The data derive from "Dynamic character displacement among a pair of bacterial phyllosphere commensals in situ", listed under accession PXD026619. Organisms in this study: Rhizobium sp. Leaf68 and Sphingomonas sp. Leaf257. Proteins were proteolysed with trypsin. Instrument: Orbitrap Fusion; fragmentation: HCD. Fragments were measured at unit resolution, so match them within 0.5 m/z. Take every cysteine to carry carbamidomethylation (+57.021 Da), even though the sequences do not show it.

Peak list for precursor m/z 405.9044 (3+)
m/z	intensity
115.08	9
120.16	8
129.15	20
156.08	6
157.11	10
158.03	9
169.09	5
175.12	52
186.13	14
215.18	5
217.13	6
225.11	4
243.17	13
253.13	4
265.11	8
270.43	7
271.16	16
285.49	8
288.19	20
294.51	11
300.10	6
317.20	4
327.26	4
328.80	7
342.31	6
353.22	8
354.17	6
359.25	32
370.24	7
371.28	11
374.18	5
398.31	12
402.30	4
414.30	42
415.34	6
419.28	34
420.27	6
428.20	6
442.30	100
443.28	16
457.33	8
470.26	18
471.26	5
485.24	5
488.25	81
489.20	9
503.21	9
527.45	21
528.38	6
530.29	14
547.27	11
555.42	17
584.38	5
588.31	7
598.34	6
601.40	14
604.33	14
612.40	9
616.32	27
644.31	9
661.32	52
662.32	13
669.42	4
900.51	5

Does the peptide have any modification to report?
No modifications to list.

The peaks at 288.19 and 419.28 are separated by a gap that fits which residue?
Between the peaks lies a gap of 131.09, matching methionine (M), for which the residue mass is 131.04.

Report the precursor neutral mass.
The m/z less the proton mass (1.00728), all multiplied by 3, is 1214.691 Da.

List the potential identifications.
#1 RLTALGGQMLR 99%

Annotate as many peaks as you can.
mz,ion
129.15,a1
157.11,y1-H2O
175.12,y1
186.13,b3 2+
253.13,b2-NH3
271.16,y2-NH3
288.19,y2
353.22,b3-H2O
371.28,b3
402.30,y3-NH3
414.30,a4 or y8-H2O 2+
419.28,y3
420.27,y3 isotope
442.30,b4
443.28,b4 isotope
530.29,y10 2+ or y4-NH3
547.27,y4
555.42,b5
604.33,y5
612.40,b6
644.31,y6-NH3
661.32,y6
662.32,y6 isotope
669.42,b7

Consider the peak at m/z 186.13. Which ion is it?
The ion b3 2+ accounts for m/z 186.13: the first 3 residues (RLT), charge 2+.

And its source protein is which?
RNA polymerase sigma factor RpoD (rpoD, A0A147J5I8, Sphingomonas sanguinis), residues 343 to 353; it is shared, with other genes numbering 1.